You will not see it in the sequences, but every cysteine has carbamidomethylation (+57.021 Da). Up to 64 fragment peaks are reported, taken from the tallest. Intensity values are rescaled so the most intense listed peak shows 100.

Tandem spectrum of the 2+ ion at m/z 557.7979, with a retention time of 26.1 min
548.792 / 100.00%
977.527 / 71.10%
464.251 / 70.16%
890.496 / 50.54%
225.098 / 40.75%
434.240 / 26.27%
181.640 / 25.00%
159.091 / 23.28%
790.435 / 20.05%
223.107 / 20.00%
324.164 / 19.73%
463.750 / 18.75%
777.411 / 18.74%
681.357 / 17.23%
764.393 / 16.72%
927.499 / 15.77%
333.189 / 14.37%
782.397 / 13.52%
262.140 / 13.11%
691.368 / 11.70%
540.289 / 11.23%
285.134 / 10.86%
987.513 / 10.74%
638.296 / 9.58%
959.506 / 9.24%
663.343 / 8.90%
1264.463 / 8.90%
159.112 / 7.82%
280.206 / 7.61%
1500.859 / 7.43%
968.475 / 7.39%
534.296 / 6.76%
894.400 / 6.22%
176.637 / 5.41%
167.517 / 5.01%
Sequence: HSLTLETWK
Match probability: 99%
Theoretical neutral mass: 1113.5819 Da | Precursor mass error: -0.5 ppm | Backbone bonds with an ion: 6 of 8 | From protein: DnaJ-like chaperone JEM1 (JEM1, P40358) | Measured neutral mass: 1113.581 Da | Residues the ladder does not order: T4-E6
What each peak is:
  159.091 immonium W
  225.098 b2
  333.189 y2
  434.240 y3
  534.296 b5-H2O
  548.792 p-H2O(2+)
  663.343 b6-H2O
  681.357 b6
  764.393 b7-H2O
  777.411 y6
  782.397 b7
  890.496 y7
  959.506 y8-H2O
  968.475 b8
  977.527 y8

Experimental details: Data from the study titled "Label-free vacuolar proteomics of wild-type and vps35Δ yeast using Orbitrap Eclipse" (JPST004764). Species: Saccharomyces cerevisiae. Recorded for this sample: strain: BY4741; material: isolated vacuoles; genotype: vps35 deletion; time: stationary phase. Digestion was done with trypsin. Fragment spectra were generated by HCD and measured on Orbitrap Eclipse.